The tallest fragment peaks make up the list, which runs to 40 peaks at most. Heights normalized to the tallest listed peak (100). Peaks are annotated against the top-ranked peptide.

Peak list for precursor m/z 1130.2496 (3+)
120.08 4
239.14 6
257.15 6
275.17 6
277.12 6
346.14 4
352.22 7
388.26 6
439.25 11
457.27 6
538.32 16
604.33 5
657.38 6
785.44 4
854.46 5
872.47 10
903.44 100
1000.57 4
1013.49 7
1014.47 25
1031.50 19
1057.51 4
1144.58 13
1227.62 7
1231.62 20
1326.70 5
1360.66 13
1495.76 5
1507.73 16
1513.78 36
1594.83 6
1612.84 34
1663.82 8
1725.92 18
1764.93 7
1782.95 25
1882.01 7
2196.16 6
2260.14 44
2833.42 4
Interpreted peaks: 275.17 = y3, 388.26 = y4, 604.33 = y6, 903.44 = y9, 1031.50 = y10, 1144.58 = y11, 1231.62 = y12, 1360.66 = y13, 1507.73 = y14, 1663.82 = y16, 2833.42 = y27, 257.15 = b2, 457.27 = b4, 657.38 = b6, 785.44 = b7, 872.47 = b8, 1000.57 = b9, 1513.78 = b14, 1612.84 = b15, 1725.92 = b16, 1782.95 = b17, 1882.01 = b18, 1013.49 = y10-H2O, 1014.47 = y10-NH3, 239.14 = b2-H2O, 352.22 = b3-H2O, 439.25 = b4-H2O, 538.32 = b5-H2O, 854.46 = b8-H2O, 1495.76 = b14-H2O, 1594.83 = b15-H2O, 1764.93 = b17-H2O, 1326.70 = b25-H2O^2+, 277.12 = FE internal, 120.08 = imm. F
Interpretation: [Acetyl]-ITLSVTQSKPETGEVIGVFESIQPSDTDLGAK (confidence 85%)
Precursor error: -0.8 ppm | Matched intensity: 88% | Cleavages seen: 20 of 31 | Measured neutral mass: 3387.727 Da | Order not fixed by the main ion series: I1-T2, L3-S4, P10-E14, P24-D26, T27-D28, G30-K32

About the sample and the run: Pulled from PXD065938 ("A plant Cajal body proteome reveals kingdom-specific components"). Source organism: Nicotiana benthamiana. Recorded for this sample: material: leaf nuclear fractions and isolated Cajal bodies; extract: fluorescence-activated sorted nuclei and particles, crosslink reversed; method: label-free, Orbitrap Exploris 480, top20 HCD; pooled peak list. Digest: trypsin. Multiply charged fragments may be listed at their singly charged m/z, since the data were charge-deconvoluted.